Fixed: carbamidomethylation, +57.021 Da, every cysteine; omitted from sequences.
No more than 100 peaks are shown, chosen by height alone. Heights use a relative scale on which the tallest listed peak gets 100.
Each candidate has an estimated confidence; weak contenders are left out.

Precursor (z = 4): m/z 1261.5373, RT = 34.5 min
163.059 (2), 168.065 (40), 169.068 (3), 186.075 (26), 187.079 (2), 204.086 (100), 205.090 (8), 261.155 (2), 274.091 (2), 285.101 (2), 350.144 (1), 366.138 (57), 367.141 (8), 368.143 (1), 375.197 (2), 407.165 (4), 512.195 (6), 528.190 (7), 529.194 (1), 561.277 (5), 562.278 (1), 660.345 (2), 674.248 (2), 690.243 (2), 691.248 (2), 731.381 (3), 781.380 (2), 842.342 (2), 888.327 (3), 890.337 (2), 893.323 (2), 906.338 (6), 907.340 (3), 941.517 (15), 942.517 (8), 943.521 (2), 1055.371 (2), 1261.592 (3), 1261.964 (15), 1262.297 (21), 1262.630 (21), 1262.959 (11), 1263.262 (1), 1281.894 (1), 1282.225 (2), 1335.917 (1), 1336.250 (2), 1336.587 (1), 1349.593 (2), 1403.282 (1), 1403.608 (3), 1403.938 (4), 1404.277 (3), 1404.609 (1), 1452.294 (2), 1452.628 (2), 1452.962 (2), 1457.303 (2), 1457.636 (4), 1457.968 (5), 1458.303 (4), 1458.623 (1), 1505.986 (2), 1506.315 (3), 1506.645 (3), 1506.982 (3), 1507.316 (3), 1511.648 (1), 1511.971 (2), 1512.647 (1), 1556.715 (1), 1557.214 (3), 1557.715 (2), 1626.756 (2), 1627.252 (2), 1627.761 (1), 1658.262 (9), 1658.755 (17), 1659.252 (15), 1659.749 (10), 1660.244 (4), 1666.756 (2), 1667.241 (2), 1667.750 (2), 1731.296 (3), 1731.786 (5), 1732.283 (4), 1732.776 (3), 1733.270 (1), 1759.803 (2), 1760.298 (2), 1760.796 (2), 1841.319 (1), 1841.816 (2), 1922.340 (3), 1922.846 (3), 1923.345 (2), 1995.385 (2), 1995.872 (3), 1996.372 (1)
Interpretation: no peptide assigned

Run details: Peptides were generated by digestion with trypsin. Fragmentation | HCD.